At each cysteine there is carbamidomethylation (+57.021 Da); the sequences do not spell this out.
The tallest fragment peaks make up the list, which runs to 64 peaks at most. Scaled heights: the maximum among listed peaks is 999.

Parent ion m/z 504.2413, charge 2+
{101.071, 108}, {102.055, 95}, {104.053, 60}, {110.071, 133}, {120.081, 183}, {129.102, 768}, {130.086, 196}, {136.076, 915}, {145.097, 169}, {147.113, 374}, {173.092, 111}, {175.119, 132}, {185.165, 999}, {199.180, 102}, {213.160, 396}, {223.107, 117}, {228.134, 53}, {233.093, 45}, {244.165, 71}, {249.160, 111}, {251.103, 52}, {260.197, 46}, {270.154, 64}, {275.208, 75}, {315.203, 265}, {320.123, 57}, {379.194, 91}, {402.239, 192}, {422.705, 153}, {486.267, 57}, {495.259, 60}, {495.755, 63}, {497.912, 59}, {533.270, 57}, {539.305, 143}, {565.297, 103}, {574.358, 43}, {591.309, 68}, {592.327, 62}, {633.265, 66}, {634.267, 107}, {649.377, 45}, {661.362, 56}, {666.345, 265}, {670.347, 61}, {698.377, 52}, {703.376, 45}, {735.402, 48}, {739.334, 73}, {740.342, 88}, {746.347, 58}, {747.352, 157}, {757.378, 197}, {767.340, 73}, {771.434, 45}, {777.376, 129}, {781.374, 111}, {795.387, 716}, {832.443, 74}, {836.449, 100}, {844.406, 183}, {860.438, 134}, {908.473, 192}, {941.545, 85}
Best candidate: YSSMHNIR
ID confidence: 99%
Chemical formula: C42H66N14O13S
Calculated monoisotopic mass: 1006.4654 Da
Precursor error: +2.6 ppm
Share of listed intensity explained: 27%
Protein match: Alanine dehydrogenase (ald, A0A6N2W618)
Protein positions: 219-226
Measured neutral mass: 1006.468 Da
Peptide ends: one end was not made by the enzyme
Fragment ions:
m/z 175.119: y1 +R
m/z 402.239: y3 +NI
m/z 539.305: y4 +H
m/z 270.154: y4(2+)
m/z 670.347: y5 +M
m/z 757.378: y6 +S
m/z 379.194: y6(2+)
m/z 844.406: y7 +S
m/z 422.705: y7(2+)
m/z 251.103: b2 +YS
m/z 740.342: y6-NH3
m/z 233.093: b2-H2O
m/z 320.123: b3-H2O
m/z 223.107: a2
m/z 104.053: imm M
m/z 110.071: imm H
m/z 136.076: imm Y

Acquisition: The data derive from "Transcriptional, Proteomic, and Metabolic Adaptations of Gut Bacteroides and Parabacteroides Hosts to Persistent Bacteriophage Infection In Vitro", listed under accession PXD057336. Cleavage enzyme: trypsin. Instrument: Orbitrap Exploris 480 (fragmentation by HCD).